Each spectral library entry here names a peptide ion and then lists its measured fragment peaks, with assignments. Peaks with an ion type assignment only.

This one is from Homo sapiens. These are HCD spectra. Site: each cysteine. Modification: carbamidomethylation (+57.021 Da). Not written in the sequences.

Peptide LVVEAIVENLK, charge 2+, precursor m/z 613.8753
<185.166, 100> a2+, <213.161, 78> b2+, <147.113, 49> y1+
<129.103, 49> y1-H2O+, <130.087, 33> y1-NH3+, <786.477, 32> y7+
<1014.593, 32> y9+, <260.198, 28> y2+, <602.357, 23> y5+
<300.157, 21> int(VEA), <715.438, 18> y6+, <503.284, 16> y4+
<102.056, 15> imm. E, <374.240, 14> y3+, <413.241, 8> int(VEAI)
<357.177, 8> int(ENL), <898.490, 7> y8-NH3+
Certainty: 99%

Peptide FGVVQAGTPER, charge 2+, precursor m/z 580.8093
<630.322, 100> y6+, <758.385, 88> y7+, <559.286, 64> y5+
<857.451, 56> b9+, <304.166, 40> b3+, <205.098, 39> b2+
<401.216, 33> y3+, <741.356, 29> y7-NH3+, <175.120, 23> y1+
<384.189, 22> y3-NH3+, <120.082, 20> imm. F, <740.377, 11> y7-H2O+
<541.275, 9> y5-H2O+, <502.262, 8> y4+, <228.135, 7> int(VQ)
<370.690, 7> y7-H2O++, <177.104, 5> a2+, <230.116, 4> int(AGT)
Certainty: 99%